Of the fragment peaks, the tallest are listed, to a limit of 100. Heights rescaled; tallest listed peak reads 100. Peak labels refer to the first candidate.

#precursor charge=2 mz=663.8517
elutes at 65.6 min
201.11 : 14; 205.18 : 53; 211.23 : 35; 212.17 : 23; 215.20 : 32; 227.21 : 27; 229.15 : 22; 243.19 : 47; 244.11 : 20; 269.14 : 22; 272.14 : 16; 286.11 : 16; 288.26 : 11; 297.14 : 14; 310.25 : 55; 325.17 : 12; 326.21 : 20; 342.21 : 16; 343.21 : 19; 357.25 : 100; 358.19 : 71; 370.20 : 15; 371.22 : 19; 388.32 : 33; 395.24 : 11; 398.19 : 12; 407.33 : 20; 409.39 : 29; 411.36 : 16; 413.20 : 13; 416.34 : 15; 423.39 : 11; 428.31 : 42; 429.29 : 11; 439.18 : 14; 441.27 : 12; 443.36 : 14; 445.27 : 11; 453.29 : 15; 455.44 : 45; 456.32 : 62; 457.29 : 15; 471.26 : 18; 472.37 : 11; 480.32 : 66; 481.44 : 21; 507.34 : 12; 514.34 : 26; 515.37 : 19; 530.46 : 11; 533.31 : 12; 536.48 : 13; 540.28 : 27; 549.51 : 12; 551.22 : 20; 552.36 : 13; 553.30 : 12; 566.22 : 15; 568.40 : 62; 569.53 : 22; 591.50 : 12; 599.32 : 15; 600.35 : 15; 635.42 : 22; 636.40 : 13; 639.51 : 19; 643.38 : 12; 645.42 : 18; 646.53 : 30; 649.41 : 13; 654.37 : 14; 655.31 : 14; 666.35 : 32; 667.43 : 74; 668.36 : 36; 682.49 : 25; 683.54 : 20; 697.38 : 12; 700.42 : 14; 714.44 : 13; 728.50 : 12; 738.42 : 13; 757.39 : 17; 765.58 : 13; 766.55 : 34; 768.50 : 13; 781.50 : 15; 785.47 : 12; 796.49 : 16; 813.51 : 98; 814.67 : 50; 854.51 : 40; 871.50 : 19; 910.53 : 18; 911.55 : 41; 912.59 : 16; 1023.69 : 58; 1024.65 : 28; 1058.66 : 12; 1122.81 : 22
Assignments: y2 at 205.18 | y5 at 514.34 | y6 at 645.42 | y8 at 871.50 | b2 at 243.19 | b3 at 357.25 | b4 at 456.32 | b6 at 682.49 | b7 at 813.51 | b8 at 910.53 | b9 at 1023.69 | a2 at 215.20 | a4 at 428.31 | b4 M+1 at 457.29 | b7 M+1 at 814.67 | b9 M+1 at 1024.65
Plausible peptides:
1. IENVPEMPLVVS (0.99)
Modified residues: none | Calculated mass: 1325.6901 Da | Precursor error: -0.9 ppm | Backbone bonds with an ion: 8 of 11 | Measured neutral mass: 1325.689 Da | Specificity: one end was not made by the enzyme | Stretches of unproven order: I1-E2, P5-E6, V11-S12

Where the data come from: organism=Arabidopsis thaliana. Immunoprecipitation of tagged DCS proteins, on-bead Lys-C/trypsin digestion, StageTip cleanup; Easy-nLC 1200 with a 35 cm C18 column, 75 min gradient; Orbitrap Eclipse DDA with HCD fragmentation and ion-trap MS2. Sample conditions: genotype: DCS4 overexpression (Flag tag); treatment: immunoprecipitation bait DCS4 (Flag tag). Digestion enzyme: trypsin. Fragment ions were generated by HCD. MS2 resolution: low (0.5 m/z tolerance).